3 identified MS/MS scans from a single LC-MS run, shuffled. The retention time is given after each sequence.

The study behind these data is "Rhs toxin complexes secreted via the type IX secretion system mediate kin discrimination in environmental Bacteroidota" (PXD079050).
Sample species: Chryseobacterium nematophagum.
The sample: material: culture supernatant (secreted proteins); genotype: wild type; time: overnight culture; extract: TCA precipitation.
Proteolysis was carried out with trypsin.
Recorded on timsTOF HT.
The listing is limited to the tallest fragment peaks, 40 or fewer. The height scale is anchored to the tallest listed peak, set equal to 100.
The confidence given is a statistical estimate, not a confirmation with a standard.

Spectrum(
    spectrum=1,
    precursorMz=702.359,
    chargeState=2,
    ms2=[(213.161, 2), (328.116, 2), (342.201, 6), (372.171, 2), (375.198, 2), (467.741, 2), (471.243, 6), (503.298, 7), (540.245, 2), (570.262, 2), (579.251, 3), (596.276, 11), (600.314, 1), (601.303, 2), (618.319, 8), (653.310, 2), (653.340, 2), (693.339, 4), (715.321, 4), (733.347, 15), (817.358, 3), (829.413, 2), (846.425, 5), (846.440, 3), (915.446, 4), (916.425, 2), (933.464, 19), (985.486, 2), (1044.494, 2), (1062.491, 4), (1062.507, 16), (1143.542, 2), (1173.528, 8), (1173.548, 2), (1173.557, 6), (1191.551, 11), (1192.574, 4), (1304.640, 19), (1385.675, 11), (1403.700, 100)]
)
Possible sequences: {"VIEQ(deam)SIDDKNNK": "very strong"}
Ion assignments: 375.20 = y3, 503.30 = y4, 618.32 = y5, 733.35 = y6, 846.43 = y7, 933.46 = y8, 1062.51 = y9, 1191.55 = y10, 596.28 = y10++, 1304.64 = y11, 213.16 = b2, 342.20 = b3, 471.24 = b4, 1143.54 = b10, 600.31 = y5-H2O, 601.30 = y5-NH3, 829.41 = y7-NH3, 915.45 = y8-H2O, 916.43 = y8-NH3, 1044.49 = y9-H2O, 1173.55 = y10-H2O, 653.34 = b6-H2O, 693.34 = parent-H2O++, 1403.70 = parent
RT (min): 19.4

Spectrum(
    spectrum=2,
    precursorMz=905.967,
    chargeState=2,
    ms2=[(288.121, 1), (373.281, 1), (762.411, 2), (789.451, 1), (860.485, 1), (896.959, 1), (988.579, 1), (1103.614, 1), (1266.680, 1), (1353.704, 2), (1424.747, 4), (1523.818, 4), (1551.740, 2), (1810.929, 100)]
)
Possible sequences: {"TGQ(deam)VASYDKATWELLK": "strong"}
Ion assignments: 373.28 = y3, 789.45 = y6, 860.49 = y7, 988.58 = y8, 1103.61 = y9, 1266.68 = y10, 1353.70 = y11, 1424.75 = y12, 1523.82 = y13, 762.41 = y13++, 288.12 = b3, 1551.74 = b14, 896.96 = parent-H2O++, 1810.93 = parent
RT (min): 40.6

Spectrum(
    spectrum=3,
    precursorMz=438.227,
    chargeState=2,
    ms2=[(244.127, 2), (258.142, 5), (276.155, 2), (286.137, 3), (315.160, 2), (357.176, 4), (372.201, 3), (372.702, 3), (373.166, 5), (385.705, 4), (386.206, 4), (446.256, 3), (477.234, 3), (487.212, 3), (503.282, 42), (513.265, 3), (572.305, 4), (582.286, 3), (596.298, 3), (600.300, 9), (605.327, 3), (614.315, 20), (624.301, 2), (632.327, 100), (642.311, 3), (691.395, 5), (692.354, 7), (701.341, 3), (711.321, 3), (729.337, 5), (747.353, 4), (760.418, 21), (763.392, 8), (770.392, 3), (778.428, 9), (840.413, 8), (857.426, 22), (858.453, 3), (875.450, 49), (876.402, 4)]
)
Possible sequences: {"DKEGGLEK": "very strong"}
Ion assignments: 276.16 = y2, 446.26 = y4, 503.28 = y5, 632.33 = y6, 760.42 = y7, 244.13 = b2, 373.17 = b3, 487.21 = b5, 600.30 = b6, 729.34 = b7, 258.14 = y2-H2O, 614.32 = y6-H2O, 372.20 = y7-NH3++, 582.29 = b6-H2O, 711.32 = b7-H2O, 572.31 = a6, 701.34 = a7, 357.18 = EGGL internal
RT (min): 18.3